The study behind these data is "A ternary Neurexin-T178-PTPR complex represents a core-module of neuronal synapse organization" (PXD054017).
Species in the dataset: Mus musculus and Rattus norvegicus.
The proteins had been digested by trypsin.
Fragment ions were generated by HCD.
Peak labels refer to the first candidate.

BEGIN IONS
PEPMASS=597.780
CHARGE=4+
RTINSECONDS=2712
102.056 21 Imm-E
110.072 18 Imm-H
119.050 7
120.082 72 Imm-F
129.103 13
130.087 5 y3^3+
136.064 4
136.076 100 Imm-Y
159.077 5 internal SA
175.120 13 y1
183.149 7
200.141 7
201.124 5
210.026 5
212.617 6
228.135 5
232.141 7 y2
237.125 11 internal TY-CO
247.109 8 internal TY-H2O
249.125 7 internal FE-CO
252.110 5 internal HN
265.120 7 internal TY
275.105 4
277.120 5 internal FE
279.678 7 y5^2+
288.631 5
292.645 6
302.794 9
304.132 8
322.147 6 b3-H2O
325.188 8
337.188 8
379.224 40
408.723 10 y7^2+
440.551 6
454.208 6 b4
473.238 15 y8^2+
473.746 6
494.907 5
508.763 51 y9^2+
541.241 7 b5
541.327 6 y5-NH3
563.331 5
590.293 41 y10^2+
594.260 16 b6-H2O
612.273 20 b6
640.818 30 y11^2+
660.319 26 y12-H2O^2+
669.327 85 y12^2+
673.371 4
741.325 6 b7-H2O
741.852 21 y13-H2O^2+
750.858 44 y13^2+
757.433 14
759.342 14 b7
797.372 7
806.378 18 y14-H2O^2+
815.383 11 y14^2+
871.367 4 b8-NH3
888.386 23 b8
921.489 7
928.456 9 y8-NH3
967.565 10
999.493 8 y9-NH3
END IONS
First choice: TTHNSAFEYGTYAEEEGLRGR
Posterior probability: 0.99
Other contenders: n/a
Elemental formula: C102H150N30O37; Bonds covered: 15 of 20; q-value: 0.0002; Protein match: Immunoglobulin superfamily member 3 (Igsf3, A0A8I6AJX2); Protein positions: 753-773; Protein's organism: Rattus norvegicus; Precursor neutral mass: 2387.091 Da; Order not fixed by the main ion series: T1-N4, G17-L18